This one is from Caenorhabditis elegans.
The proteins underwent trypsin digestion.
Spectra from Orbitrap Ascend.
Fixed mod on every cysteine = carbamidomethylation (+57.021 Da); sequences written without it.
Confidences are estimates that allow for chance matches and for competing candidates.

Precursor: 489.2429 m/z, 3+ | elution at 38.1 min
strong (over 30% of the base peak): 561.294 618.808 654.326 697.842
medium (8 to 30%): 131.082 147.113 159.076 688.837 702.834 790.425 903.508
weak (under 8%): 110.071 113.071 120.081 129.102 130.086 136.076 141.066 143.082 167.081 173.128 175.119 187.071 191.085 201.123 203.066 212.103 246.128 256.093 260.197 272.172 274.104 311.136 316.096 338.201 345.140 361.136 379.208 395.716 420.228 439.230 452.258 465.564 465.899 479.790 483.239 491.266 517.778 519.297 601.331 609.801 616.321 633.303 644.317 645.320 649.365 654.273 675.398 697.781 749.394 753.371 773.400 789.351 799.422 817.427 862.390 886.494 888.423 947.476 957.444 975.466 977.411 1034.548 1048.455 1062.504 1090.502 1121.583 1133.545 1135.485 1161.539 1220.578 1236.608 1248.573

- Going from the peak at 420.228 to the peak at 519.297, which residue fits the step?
  Gap: 99.069 | Match: valine (V) | Residue mass: 99.068

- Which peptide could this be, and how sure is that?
  1. ASADSMIDRVCIK, 0.99

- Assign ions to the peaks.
    129.102 y1-H2O
  130.086 y1-NH3
  131.082 a2
  141.066 b2-H2O
  147.113 y1
  159.076 b2
  187.071 int(AD)
  203.066 int(DS)
  212.103 b3-H2O
  256.093 int(SAD-H2O)
  260.197 y2
  274.104 int(SAD)
  338.201 y5 2+
  345.140 b4
  361.136 int(SADS)
  395.716 y6 2+
  420.228 y3
  452.258 y7 2+
  465.564 y12 3+
  465.899 y12 3+ 13C
  483.239 parent-H2O 3+
  517.778 y8 2+
  519.297 y4
  561.294 y9 2+
  609.801 y10-H2O 2+
  618.808 y10 2+
  645.320 y11-H2O 2+
  654.326 y11 2+
  675.398 y5
  688.837 y12-H2O 2+
  697.842 y12 2+
  773.400 y6-NH3
  790.425 y6
  903.508 y7
  1034.548 y8
  1121.583 y9
  1236.608 y10